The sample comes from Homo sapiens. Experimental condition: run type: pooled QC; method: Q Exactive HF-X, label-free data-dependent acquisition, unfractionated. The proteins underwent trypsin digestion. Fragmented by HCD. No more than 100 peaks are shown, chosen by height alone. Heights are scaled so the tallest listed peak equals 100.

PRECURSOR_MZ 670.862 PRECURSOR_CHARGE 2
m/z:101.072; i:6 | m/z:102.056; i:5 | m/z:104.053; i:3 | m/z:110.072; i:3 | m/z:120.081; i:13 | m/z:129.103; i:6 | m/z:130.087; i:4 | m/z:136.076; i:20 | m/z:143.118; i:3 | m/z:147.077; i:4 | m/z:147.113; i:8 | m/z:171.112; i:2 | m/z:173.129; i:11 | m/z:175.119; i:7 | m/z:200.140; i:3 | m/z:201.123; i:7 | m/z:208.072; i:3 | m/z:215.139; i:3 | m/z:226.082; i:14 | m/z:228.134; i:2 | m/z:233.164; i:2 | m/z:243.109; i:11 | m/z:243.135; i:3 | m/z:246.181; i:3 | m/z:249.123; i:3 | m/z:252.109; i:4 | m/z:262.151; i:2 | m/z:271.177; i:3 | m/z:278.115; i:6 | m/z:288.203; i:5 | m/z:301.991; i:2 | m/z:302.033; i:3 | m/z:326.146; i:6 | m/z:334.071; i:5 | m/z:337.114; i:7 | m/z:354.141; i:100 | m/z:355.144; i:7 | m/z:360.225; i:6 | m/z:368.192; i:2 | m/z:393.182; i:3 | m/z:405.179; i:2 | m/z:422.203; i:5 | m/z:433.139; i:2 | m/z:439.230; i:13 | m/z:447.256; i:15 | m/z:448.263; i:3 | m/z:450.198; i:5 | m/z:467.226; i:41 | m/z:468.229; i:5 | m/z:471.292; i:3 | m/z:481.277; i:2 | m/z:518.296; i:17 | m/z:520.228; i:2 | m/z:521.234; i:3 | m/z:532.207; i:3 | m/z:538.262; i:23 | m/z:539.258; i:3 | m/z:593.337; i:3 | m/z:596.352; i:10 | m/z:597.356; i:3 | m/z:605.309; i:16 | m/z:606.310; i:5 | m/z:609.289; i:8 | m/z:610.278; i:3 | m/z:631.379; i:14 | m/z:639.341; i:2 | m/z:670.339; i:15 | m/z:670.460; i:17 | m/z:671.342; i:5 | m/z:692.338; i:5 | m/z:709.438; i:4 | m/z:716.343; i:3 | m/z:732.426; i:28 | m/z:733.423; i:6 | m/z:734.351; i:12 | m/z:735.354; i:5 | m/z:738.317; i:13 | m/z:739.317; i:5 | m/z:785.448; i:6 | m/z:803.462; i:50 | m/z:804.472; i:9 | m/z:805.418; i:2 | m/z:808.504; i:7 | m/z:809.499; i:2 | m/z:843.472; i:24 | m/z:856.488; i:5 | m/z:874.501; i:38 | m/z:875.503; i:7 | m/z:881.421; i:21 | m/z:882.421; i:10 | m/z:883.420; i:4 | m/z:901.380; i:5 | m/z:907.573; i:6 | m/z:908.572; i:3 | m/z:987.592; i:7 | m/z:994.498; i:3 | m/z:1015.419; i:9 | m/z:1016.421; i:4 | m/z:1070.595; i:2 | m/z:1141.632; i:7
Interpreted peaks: b3+ = 354.141, y8+ = 803.462, b4+ = 467.226, y9+ = 874.501, y7+ = 732.426, b5+ = 538.262, y5+ = 518.296, y4+ = 447.256, b2+ = 226.082, y6+ = 631.379, a4+ = 439.230, internal NQ = 243.109, y8+ iso1 = 804.472, y1+ = 147.113, y9+ iso1 = 875.503, b3-NH3+ = 337.114, y10+ = 987.592, b3+ iso1 = 355.144, y1-H2O+ = 129.103, y3+ = 360.225, immonium Q = 101.072, y8-H2O+ = 785.448, a3+ = 326.146, y9-H2O+ = 856.488, b7-H2O+ = 692.338, b4+ iso1 = 468.229, b4-NH3+ = 450.198, y1-NH3+ = 130.087, b2-H2O+ = 208.072, y4+ iso1 = 448.263, b5-NH3+ = 521.234, internal TL = 215.139, y2+ = 246.181, b8-H2O+ = 805.418
Candidate peptides:
* (pyro)-QNQLAATLASNVK [0.99]
Modifications: cyclisation to pyroglutamate on the N-terminus
Intensity explained: 55%
Cleavages seen: 11 of 12
Protein match: Nebulette (NEBL, O76041)
Protein positions: 256-268
Protein's organism: Homo sapiens
Order not shown by the fragments: Q1-N2